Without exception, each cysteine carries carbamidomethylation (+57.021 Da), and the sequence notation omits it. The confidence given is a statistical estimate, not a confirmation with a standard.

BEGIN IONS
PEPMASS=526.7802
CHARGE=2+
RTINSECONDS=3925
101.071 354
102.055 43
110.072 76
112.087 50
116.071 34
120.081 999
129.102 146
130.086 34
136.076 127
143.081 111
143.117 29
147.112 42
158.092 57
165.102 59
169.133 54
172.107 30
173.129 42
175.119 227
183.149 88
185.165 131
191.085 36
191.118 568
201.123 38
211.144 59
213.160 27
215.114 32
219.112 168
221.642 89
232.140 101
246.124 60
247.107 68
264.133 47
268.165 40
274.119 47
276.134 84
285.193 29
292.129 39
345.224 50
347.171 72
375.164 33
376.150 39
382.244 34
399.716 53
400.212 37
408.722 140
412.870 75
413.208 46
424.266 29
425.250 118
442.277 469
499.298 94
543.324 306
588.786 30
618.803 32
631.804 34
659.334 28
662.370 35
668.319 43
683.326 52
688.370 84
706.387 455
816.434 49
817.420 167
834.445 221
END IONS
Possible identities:
- AFQYTPLGR 0.99
Modifications: none; Molecular formula: C49H73N13O13; Calculated mass: 1051.5451 Da; Share of listed intensity explained: 75%; Backbone bonds with an ion: 7 of 8; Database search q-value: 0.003
Fragment ions: 101.07 imm(Q) | 112.09 imm(R-NH3) | 120.08 imm(F) | 136.08 imm(Y) | 158.09 y1-NH3 | 175.12 y1 | 183.15 internal PL-CO | 191.12 a2 | 211.14 internal PL | 215.11 y2-NH3 | 219.11 b2 | 221.64 y4++ | 232.14 y2 | 264.13 internal QY-CO | 268.17 internal PLG | 276.13 internal FQ | 292.13 internal QY | 345.22 y3 | 347.17 b3 | 408.72 y7-H2O++ | 424.27 y4-H2O | 425.25 y4-NH3 | 442.28 y4 | 543.32 y5 | 688.37 y6-H2O | 706.39 y6 | 816.43 y7-H2O | 817.42 y7-NH3 | 834.45 y7

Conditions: This sample is of Arabidopsis thaliana origin. The sample: genotype: FER-GFP transgenic; treatment: FER-GFP pull-down. Proteolytic enzyme: trypsin. Instrument: Q Exactive Plus; fragmentation: HCD.